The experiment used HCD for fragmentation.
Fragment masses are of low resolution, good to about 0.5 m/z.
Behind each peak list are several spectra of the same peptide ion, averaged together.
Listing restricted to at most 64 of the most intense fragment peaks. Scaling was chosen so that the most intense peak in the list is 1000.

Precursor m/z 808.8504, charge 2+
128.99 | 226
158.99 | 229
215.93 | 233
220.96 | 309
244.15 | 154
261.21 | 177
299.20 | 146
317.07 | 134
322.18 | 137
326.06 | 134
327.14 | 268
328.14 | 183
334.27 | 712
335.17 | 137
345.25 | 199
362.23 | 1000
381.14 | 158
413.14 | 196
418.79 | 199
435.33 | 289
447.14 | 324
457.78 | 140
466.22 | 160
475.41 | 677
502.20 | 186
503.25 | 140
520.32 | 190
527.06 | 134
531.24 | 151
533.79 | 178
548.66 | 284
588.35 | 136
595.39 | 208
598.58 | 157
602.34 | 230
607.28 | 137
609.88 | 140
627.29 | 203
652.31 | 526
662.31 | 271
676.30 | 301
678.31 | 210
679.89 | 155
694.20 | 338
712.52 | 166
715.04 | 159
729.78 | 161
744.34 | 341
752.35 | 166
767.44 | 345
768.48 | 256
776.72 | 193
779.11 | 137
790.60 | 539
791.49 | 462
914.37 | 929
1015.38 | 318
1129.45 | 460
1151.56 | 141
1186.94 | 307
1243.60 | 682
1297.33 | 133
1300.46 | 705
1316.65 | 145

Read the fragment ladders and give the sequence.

For precursor m/z 808.8504 and charge 2+: neutral mass 1615.686 Da.

The y-ion series, read from the C-terminus, with a start of 19.018 (water plus a proton):
y(n) 466.22: +447.20 = a stretch that the mass alone does not identify
y(n) 595.39: +129.17 = E
y(n) 652.31: +56.92 = G
y(n) 767.44: +115.13 = D
y(n) 914.37: +146.93 = F
y(n) 1015.38: +101.01 = T
y(n) 1129.45: +114.07 = N
y(n) 1243.60: +114.15 = a gap consistent with N, or G + G
y(n) 1300.46: +56.86 = G
The last y ion falls 316.23 short of MH+, which corresponds to a stretch that the mass alone does not identify

The b-ion series, read from the N-terminus, with a start of 1.007 (one proton):
b2 158.99: +157.98 = a gap, perhaps A + S, or G + T
b3 215.93: +56.94 = G
b4 317.07: +101.14 = T
b(n) 602.34: +285.27 = a gap, perhaps E + R, or V + W
b(n) 1151.56: +549.22 = a stretch that the mass alone does not identify
Subtract the last b ion from the whole peptide (MH+, less water): 447.12 = a stretch that the mass alone does not identify

Reading, N- to C-terminus: [157.98]GTG[114.15]NTFDGE[447.20] (unresolved stretches are given as masses).

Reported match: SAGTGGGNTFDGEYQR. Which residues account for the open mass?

157.98 = SA (calculated 158.069)
114.15 = GG (calculated 114.043)
447.20 = YQR (calculated 447.223)
The whole peptide comes to 1615.686 Da, against 1615.686 measured.

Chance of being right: 99%
Labelled peaks:
- 158.99: b2
- 215.93: b3
- 299.20: b4-18
- 317.07: b4
- 413.14: b6-18
- 466.22: y3
- 595.39: y4
- 602.34: b8
- 652.31: y5
- 729.78: y14^2+
- 767.44: y6
- 914.37: y7
- 1015.38: y8
- 1129.45: y9
- 1151.56: b13
- 1243.60: y11
- 1297.33: b14-17
- 1300.46: y12